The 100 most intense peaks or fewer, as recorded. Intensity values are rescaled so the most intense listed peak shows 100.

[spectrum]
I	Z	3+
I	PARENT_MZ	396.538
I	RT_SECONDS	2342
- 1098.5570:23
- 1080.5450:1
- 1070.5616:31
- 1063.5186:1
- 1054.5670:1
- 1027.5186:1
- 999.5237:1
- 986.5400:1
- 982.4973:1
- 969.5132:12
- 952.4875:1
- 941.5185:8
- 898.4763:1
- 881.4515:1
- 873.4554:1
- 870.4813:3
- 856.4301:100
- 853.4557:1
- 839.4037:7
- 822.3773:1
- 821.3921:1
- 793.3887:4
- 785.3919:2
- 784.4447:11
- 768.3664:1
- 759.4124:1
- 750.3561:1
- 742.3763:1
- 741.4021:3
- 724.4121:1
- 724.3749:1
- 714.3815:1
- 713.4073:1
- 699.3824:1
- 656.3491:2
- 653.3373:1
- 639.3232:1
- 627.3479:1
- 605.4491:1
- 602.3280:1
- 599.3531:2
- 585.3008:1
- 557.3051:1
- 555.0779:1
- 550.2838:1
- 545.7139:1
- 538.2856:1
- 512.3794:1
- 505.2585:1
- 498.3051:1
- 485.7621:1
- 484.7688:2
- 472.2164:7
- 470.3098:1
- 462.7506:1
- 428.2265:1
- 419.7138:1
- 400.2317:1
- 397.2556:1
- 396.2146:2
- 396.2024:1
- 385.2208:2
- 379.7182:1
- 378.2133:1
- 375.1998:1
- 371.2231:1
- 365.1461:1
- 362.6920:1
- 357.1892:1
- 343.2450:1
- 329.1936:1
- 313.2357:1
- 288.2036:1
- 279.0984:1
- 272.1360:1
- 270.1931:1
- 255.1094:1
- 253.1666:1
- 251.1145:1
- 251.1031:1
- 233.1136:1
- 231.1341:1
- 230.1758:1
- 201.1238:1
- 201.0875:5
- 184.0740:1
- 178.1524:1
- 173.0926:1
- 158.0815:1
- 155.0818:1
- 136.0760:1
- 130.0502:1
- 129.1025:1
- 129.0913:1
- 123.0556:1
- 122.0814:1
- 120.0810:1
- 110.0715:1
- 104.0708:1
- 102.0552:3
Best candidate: AERDLRDIEA - 99%
Formula: C48H82N16O19; Theoretical neutral mass: 1186.5942 Da; Cleavages seen: 8 of 9; Taxon: Homo sapiens; Precursor neutral mass: 1186.592 Da; Order taken from the database: A1-E2
Ions assigned: b2 +AE 201.0875; b3 +R 357.1892; b4 +D 472.2164; b5 +L 585.3008; b6 +R 741.4021; b7 +D 856.4301; b8 +I 969.5132; b9 +E 1098.5570; b6-NH3 724.3749; b6-NH3++ 362.6920; b7-NH3 839.4037; b7-H2O++ 419.7138; b8-NH3 952.4875; b9-H2O 1080.5450; a2 173.0926; a3 329.1936; a5 557.3051; a6 713.4073; a8 941.5185; a9 1070.5616; internal LR 270.1931; internal RD 272.1360; internal RDL 385.2208; internal LRDI 498.3051; imm E 102.0552

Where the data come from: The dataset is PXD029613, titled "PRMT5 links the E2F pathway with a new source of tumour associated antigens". The sample material stems from Homo sapiens. Sample conditions: strain: HCT116; material: colon cancer cells. Enzyme: none (no digestion step). Run on Orbitrap Fusion Lumos.